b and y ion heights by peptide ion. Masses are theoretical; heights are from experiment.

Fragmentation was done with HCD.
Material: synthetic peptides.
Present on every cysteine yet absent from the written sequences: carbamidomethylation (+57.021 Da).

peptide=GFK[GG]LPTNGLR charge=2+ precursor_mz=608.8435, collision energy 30
175.119=30 (y1)
205.097=10 (b2)
345.224=20 (y3)
447.235=280 (b3)
459.267=10 (y4)
506.799=90 (y8(2+))
560.315=210 (y5)
580.333=30 (y9(2+))
657.368=999 (y6)
770.452=420 (y7)
1012.590=70 (y8)

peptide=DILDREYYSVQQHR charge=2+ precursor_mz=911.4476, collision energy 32
175.119=723 (y1)
229.118=191 (b2)
312.178=117 (y2)
342.202=42 (b3)
440.236=64 (y3)
457.229=21 (b4)
568.295=106 (y4)
613.330=85 (b5)
667.363=74 (y5)
683.337=935 (y10(2+))
740.850=42 (y11(2+))
742.373=42 (b6)
754.395=149 (y6)
797.392=32 (y12(2+))
853.934=999 (y13(2+))
905.436=42 (b7)
917.459=170 (y7)
1068.500=53 (b8)
1080.522=159 (y8)
1155.532=64 (b9)
1209.565=170 (y9)
1254.600=53 (b10)
1382.659=85 (b11)
1510.717=106 (b12)
1647.776=159 (b13)

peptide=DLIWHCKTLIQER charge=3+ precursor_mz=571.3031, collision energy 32
175.119=200 (y1)
229.118=689 (b2)
273.156=20 (y4(2+))
304.162=60 (y2)
342.202=130 (b3)
380.222=20 (y6(2+))
432.220=320 (y3)
444.269=30 (y7(2+))
524.284=200 (y8(2+))
527.761=60 (b8(2+))
528.282=60 (b4)
545.304=490 (y4)
584.303=90 (b9(2+))
592.814=999 (y9(2+))
658.388=300 (y5)
665.341=40 (b5)
685.854=969 (y10(2+))
742.396=749 (y11(2+))
759.436=320 (y6)
825.371=20 (b6)
887.531=160 (y7)
953.466=40 (b7)
1047.562=300 (y8)
1184.620=40 (y9)

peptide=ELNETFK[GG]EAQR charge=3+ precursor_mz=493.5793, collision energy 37
175.119=210 (y1)
243.134=40 (b2)
303.178=180 (y2)
357.177=50 (b3)
373.201=80 (y5(2+))
374.215=559 (y3)
446.735=80 (y6(2+))
497.259=30 (y7(2+))
503.257=999 (y4)
553.262=20 (b8(2+))
745.395=340 (y5)
892.464=180 (y6)
993.511=190 (y7)
1122.554=10 (y8)

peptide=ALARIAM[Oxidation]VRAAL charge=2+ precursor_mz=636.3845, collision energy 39
132.102=222 (y1)
185.128=999 (b2)
203.139=222 (y2)
256.166=185 (b3)
372.215=74 (b7(2+))
412.267=444 (b4)
430.277=148 (y4)
499.800=111 (b9(2+))
525.351=222 (b5)
529.346=259 (y5)
570.837=37 (b11(2+))
596.388=370 (b6)
676.381=37 (y6)
743.423=222 (b7)
747.418=148 (y7)
842.492=37 (b8)
860.502=148 (y8)

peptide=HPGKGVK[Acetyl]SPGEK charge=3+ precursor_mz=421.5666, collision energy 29
147.113=290 (y1)
235.119=180 (b2)
333.177=130 (y3)
422.232=80 (y8(2+))
430.230=949 (y4)
465.761=160 (b9(2+))
486.280=70 (y9(2+))
494.272=350 (b10(2+))
514.790=180 (y10(2+))
517.262=170 (y5)
558.793=40 (b11(2+))
563.317=999 (y11(2+))
687.367=190 (y6)
843.457=160 (y8)
1028.573=60 (y10)

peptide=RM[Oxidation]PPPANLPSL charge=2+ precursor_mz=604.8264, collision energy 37
132.102=70 (y1)
219.134=280 (y2)
298.155=40 (b5(2+))
304.144=170 (b2)
316.187=999 (y3)
333.673=40 (b6(2+))
390.695=50 (b7(2+))
429.271=40 (y4)
447.237=70 (b8(2+))
498.249=20 (b4)
666.339=230 (b6)
780.382=769 (b7)
808.456=20 (y8)
893.466=400 (b8)
905.509=30 (y9)

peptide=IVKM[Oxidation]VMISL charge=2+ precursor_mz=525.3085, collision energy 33
132.102=390 (y1)
213.160=110 (b2)
219.134=999 (y2)
294.183=40 (b5(2+))
332.218=30 (y3)
341.255=40 (b3)
359.703=40 (b6(2+))
459.761=20 (b8(2+))
488.290=70 (b4)
587.359=260 (b5)
718.399=350 (b6)
831.483=120 (b7)
837.457=160 (y7)
918.515=30 (b8)
936.526=30 (y8)

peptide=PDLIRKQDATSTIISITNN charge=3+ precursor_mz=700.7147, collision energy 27
133.061=856 (y1)
213.087=143 (b2)
247.104=714 (y2)
326.171=143 (b3)
348.151=571 (y3)
439.255=143 (b4)
483.772=143 (b8(2+))
519.291=143 (b9(2+))
569.814=71 (b10(2+))
613.330=143 (b11(2+))
661.352=71 (y6)
663.854=357 (b12(2+))
720.396=999 (b13(2+))
753.394=143 (y14(2+))
776.938=785 (b14(2+))
820.454=785 (b15(2+))
876.996=285 (b16(2+))
927.520=357 (b17(2+))
966.537=71 (b8)
984.542=214 (b18(2+))

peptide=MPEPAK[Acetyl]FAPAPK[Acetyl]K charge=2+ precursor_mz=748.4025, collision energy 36
147.113=70 (y1)
229.101=90 (b2)
317.218=140 (y2)
327.203=10 (y6(2+))
358.143=330 (b3)
414.271=999 (y3)
455.196=10 (b4)
485.308=70 (y4)
526.233=20 (b5)
569.835=150 (y10(2+))
582.361=470 (y5)
653.398=190 (y6)
696.339=50 (b6)
800.466=160 (y7)
843.407=30 (b7)
914.444=50 (b8)
970.572=80 (y8)
1041.609=70 (y9)
1082.534=30 (b10)
1138.662=240 (y10)
1267.704=40 (y11)
1364.757=20 (y12)

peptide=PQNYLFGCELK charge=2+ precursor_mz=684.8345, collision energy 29
147.113=200 (y1)
226.119=709 (b2)
260.197=110 (y2)
340.162=230 (b3)
503.225=180 (b4)
606.292=360 (y5)
616.309=120 (b5)
636.308=100 (y10(2+))
753.360=589 (y6)
866.444=440 (y7)
1029.507=370 (y8)
1109.472=110 (b9)
1143.550=999 (y9)
1271.609=180 (y10)

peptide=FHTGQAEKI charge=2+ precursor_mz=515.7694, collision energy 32
132.102=120 (y1)
260.197=310 (y2)
285.135=999 (b2)
286.135=110 (b5(2+))
386.182=130 (b3)
389.239=60 (y3)
442.235=320 (y8(2+))
443.204=20 (b4)
460.277=60 (y4)
571.262=60 (b5)
642.299=180 (b6)
645.357=140 (y6)
746.404=569 (y7)
771.342=270 (b7)
899.437=40 (b8)

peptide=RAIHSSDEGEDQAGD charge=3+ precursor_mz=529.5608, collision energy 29
134.045=350 (y1)
191.066=619 (y2)
262.103=120 (y3)
448.715=130 (b8(2+))
477.225=60 (b9(2+))
541.747=330 (b10(2+))
565.320=160 (b5)
599.260=829 (b11(2+))
663.289=999 (b12(2+))
698.808=220 (b13(2+))
767.379=70 (b7)
1197.513=90 (b11)